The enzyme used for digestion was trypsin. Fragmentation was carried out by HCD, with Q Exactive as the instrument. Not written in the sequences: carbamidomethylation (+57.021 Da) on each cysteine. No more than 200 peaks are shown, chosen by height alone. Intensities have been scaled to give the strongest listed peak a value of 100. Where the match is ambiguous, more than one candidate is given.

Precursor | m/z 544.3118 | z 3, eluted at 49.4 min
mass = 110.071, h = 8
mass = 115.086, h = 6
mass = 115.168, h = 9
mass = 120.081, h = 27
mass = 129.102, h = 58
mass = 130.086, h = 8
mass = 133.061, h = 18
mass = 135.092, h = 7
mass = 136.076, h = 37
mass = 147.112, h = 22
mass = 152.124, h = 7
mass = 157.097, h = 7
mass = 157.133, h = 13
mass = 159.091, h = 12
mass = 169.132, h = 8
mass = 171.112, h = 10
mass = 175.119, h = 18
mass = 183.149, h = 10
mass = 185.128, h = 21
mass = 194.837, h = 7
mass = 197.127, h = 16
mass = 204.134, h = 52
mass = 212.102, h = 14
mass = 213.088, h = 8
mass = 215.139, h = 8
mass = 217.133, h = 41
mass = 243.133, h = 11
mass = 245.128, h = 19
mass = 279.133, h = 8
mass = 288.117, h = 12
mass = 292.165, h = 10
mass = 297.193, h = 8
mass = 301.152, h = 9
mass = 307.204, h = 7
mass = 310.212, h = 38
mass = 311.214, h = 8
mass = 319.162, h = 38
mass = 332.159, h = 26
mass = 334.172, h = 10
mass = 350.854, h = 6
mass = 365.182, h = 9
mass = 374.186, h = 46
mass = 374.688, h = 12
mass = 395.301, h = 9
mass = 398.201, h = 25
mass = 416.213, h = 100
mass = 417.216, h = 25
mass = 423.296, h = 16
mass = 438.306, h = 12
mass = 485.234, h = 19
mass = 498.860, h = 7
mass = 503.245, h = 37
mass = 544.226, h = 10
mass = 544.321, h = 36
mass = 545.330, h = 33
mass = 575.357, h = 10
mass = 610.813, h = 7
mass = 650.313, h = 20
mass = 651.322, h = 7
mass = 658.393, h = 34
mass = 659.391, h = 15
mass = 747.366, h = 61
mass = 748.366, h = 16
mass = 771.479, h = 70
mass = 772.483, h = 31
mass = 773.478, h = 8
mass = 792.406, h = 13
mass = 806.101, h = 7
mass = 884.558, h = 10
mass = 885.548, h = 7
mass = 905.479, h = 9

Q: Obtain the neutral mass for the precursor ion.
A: Take the m/z, subtract 1.00728, multiply what remains by 3, and you get 1629.914 Da.

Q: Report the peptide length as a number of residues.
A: Peptide length = 15 residues.

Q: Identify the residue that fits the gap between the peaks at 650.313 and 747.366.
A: The residue mass of proline (P) is 97.053, which matches the gap of 97.053.

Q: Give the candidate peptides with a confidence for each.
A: LGYKPVLLPFSPN[Deamidated]GK, 98%

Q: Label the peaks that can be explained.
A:
F immonium 120.081
y1-H2O 129.102
y1-NH3 130.086
Y immonium 136.076
y1 147.112
int PV-CO 169.132
b2 171.112
int PV 197.127
y2 204.134
int PN[Deamidated] 213.088
int PF-CO 217.133
int PF 245.128
int YK 292.165
y3-H2O 301.152
int PVL 310.212
int PVL isotope 311.214
y3 319.162
int PFS 332.159
b3 334.172
y7-H2O 2+ 365.182
y7 2+ 374.186
y7 2+ isotope 374.688
y4-H2O 398.201
y4 416.213
y4 isotope 417.216
int PVLL 423.296
int KPVL 438.306
y5-H2O 485.234
y5 503.245
y6 650.313
y6 isotope 651.322
b6 658.393
b6 isotope 659.391
y7 747.366
y7 isotope 748.366
b7 771.479
b7 isotope 772.483
b8 884.558

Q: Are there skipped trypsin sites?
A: No missed sites.

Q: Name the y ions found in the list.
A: y1, y2, y3, y4, y5, y6 and y7.

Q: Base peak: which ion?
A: The peak at m/z 416.213 belongs to y4, i.e. the last 4 residues (PNGK), charge 1+.

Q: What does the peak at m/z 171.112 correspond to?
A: The peak at m/z 171.112 is the ion b2, which here means the first 2 residues (LG), charge 1+.